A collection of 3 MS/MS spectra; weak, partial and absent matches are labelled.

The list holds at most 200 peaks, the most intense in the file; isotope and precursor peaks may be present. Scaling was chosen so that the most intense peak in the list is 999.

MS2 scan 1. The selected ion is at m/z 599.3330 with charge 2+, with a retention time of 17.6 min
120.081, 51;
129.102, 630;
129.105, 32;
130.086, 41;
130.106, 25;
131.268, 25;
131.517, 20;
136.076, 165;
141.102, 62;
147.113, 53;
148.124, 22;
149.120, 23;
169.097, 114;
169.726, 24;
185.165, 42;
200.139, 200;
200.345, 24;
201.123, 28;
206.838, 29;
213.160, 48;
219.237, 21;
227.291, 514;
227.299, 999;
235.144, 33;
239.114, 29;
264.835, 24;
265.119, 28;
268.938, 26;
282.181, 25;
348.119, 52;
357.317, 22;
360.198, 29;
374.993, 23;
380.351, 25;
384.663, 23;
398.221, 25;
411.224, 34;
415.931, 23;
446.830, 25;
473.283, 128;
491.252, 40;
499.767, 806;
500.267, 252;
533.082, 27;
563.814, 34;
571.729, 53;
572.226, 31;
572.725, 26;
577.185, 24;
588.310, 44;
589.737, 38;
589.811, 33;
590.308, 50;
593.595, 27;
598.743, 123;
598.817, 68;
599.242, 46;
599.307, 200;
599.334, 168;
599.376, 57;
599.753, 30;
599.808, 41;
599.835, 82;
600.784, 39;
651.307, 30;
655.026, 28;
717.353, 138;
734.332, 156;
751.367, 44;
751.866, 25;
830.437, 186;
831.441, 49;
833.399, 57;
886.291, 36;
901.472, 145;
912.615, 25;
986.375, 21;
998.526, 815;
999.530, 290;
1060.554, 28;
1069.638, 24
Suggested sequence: AKPALEDLRQG
Assignment confidence: confident
Theoretical neutral mass: 1196.6513 Da | Protein match: Apolipoprotein A-I (APOA1, P02647) | Protein positions: 231-241
Peaks accounted for: 360.198 = y3, 473.283 = y4, 588.310 = y5, 717.353 = y6, 830.437 = y7, 901.472 = y8, 998.526 = y9, 499.767 = y9²⁺, 563.814 = y10²⁺, 200.139 = b2, 491.252 = y9-NH3²⁺, 411.224 = b8-NH3²⁺, 599.334 = precursor²⁺, 282.181 = internal PAL, 500.267 = y9²⁺ M+1, 831.441 = y7 M+1, 999.530 = y9 M+1

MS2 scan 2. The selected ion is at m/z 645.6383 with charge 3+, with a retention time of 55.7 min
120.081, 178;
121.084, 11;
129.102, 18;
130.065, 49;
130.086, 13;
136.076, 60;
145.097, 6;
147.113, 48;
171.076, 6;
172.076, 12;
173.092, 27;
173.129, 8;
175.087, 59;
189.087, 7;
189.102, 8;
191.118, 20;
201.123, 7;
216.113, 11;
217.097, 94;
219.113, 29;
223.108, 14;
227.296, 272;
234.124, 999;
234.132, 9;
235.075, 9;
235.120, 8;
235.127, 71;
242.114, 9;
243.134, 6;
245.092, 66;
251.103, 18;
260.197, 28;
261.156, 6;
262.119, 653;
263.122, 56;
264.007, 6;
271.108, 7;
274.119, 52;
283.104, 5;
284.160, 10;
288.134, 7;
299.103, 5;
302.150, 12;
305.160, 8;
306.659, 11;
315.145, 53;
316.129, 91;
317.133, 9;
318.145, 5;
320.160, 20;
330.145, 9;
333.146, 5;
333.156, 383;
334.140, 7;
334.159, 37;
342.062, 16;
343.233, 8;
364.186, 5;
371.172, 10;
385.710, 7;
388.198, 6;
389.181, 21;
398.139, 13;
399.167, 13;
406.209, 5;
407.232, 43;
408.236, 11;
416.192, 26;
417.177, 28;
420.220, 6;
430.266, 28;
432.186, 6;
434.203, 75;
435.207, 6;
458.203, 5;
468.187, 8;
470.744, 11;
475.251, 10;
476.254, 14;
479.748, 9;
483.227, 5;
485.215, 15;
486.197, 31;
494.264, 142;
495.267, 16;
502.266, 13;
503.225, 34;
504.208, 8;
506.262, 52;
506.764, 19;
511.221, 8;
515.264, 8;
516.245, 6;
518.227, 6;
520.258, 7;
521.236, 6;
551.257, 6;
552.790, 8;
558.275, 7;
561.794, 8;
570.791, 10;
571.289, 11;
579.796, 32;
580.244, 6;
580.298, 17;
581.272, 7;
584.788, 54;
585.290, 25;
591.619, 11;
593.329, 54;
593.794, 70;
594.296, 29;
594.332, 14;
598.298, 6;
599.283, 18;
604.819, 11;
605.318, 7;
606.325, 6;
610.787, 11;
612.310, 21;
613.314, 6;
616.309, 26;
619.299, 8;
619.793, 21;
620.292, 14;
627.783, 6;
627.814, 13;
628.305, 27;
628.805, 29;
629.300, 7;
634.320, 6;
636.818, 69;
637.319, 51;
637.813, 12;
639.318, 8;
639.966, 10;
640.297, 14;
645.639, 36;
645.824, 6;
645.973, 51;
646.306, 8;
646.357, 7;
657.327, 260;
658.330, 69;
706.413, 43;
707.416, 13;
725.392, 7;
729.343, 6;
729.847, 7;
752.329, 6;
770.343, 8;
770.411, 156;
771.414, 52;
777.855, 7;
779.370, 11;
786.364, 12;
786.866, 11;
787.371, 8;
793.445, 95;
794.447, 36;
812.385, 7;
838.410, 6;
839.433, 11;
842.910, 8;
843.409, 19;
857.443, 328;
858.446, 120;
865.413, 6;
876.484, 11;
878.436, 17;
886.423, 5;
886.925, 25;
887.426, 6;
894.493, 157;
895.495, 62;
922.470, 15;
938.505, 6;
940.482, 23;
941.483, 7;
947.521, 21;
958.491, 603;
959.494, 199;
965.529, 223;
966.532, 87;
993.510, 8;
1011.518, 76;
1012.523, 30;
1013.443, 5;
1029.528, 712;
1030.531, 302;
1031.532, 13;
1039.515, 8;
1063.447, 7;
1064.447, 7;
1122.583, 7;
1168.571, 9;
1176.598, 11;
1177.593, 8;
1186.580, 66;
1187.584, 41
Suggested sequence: not identified

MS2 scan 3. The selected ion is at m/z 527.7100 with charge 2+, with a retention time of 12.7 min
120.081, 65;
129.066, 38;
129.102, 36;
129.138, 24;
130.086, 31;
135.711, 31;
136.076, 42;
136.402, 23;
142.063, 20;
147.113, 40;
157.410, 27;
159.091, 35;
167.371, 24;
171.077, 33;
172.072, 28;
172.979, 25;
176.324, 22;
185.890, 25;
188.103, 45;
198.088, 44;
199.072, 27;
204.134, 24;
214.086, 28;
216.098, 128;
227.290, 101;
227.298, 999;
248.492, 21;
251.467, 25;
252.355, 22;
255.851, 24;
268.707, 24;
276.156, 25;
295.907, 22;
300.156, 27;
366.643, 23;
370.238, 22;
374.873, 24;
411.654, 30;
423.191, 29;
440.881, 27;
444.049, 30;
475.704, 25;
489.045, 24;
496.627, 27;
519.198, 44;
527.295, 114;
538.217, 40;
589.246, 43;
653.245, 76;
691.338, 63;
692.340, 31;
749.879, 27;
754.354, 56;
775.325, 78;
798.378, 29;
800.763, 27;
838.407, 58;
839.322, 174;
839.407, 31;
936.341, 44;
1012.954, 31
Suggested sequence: TNWDDM[+15.9949]EK
Assignment confidence: confident
Theoretical neutral mass: 1053.4073 Da
Peaks accounted for: 147.113 = y1, 276.156 = y2, 423.191 = y3, 538.217 = y4, 653.245 = y5, 839.322 = y6, 216.098 = b2, 129.102 = y1-H2O, 130.086 = y1-NH3, 589.246 = y5-CH4SO, 775.325 = y6-CH4SO, 411.654 = y6-NH3²⁺, 936.341 = y7-NH3, 198.088 = b2-H2O, 199.072 = b2-NH3, 188.103 = a2, 519.198 = precursor-NH3²⁺, 159.091 = immonium W

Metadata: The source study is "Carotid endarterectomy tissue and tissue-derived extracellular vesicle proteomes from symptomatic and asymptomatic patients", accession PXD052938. Sample source (organism): Homo sapiens. Carotid endarterectomy specimens from symptomatic and asymptomatic patients were dissected into the maximally diseased plaque zone and adjacent marginal zones. Extracellular vesicles were isolated from each region and profiled by label-free proteomics alongside a subset of intact tissues. The aim is to see how the plaque vesicle proteome differs by symptom status and tissue region. Tissue was pulverised and extracted in RIPA buffer. EVs were isolated by collagenase digestion, size exclusion chromatography and density gradient ultracentrifugation. Digestion used the PreOmics iST kit (Lys-C/trypsin). Label-free LC-MS/MS was run on an Orbitrap Exploris 480. Digestion was done with trypsin. Instrument = Orbitrap Exploris 480; fragmentation = HCD.